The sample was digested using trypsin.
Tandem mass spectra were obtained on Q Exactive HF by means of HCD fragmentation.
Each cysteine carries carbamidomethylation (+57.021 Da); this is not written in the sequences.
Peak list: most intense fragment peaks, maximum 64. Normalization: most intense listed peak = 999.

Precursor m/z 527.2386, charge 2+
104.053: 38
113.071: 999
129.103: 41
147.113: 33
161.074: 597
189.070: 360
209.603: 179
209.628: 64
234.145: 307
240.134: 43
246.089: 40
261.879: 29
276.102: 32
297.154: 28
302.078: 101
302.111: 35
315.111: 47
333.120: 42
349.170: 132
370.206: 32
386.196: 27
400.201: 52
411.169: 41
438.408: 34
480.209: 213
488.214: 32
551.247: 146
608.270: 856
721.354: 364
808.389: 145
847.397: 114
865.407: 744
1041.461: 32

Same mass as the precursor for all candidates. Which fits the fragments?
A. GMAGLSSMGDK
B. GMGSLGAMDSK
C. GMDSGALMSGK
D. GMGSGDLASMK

Answer: B
Ion types: b and y; matched: 3 for A, 12 for B, 3 for C and 7 for D.

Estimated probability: 0.99
Annotated peaks:
104.053 imm M
129.103 y1-H2O
147.113 y1
161.074 a2
189.070 b2
234.145 y2
246.089 b3
276.102 internal MGS
315.111 b4-H2O
333.120 b4
349.170 y3
480.209 y4
551.247 y5
608.270 y6
721.354 y7
808.389 y8
847.397 y9-H2O
865.407 y9